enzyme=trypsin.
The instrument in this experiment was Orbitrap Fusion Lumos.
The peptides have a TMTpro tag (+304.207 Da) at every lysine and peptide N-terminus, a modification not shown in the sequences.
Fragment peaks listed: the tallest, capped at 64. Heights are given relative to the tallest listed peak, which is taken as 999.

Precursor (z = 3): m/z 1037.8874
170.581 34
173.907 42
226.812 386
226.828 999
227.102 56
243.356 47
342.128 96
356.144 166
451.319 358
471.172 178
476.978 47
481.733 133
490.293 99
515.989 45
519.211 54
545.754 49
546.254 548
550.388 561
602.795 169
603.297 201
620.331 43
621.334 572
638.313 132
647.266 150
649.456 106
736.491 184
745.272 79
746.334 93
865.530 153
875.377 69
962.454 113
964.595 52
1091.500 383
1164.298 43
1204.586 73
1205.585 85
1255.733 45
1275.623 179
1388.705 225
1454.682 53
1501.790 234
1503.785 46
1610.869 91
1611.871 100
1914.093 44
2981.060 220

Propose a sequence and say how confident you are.
GQMPEDEIALLPEEYQVESVVK
Assignment confidence: 0.99

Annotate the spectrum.
y1 (451.319); y2 (550.388); y3 (649.456); y4 (736.491); y5 (865.530); y6 (964.595); y8 (1255.733); y11 (1610.869); b2 (490.293); b3 (621.334); b6 (962.454); b7 (1091.500); b8 (1204.586); b9 (1275.623); b10 (1388.705); b11 (1501.790); int PE (227.102); int PED (342.128); int PEE (356.144); int PEDE (471.172); int PEEY (519.211); int PEEYQ (647.266); int PEEYQV (746.334); b8 isotope (1205.585); y11 isotope (1611.871)

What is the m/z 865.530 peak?
m/z 865.530 represents y5, namely the last 5 residues (ESVVK), charge 1+.